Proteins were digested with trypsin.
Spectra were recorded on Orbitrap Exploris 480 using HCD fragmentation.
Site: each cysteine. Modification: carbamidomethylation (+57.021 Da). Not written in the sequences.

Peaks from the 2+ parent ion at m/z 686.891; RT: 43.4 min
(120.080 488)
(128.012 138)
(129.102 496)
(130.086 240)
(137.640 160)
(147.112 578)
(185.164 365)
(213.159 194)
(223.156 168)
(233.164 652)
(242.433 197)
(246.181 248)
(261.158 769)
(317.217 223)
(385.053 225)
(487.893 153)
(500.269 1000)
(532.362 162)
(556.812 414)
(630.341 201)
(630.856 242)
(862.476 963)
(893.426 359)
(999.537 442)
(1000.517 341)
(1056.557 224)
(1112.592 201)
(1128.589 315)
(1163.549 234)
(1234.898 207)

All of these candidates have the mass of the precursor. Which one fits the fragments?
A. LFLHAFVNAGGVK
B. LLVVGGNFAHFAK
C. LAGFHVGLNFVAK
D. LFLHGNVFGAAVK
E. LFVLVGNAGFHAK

Answer: D, LFLHGNVFGAAVK.

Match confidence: 99%
Peak labels:
- 147.11: y1
- 246.18: y2
- 317.22: y3
- 862.48: y9
- 999.54: y10
- 500.27: y10 2+
- 556.81: y11 2+
- 630.34: y12 2+
- 261.16: b2
- 1056.56: b10
- 129.10: y1-H2O
- 130.09: y1-NH3
- 233.16: a2
- 120.08: immonium F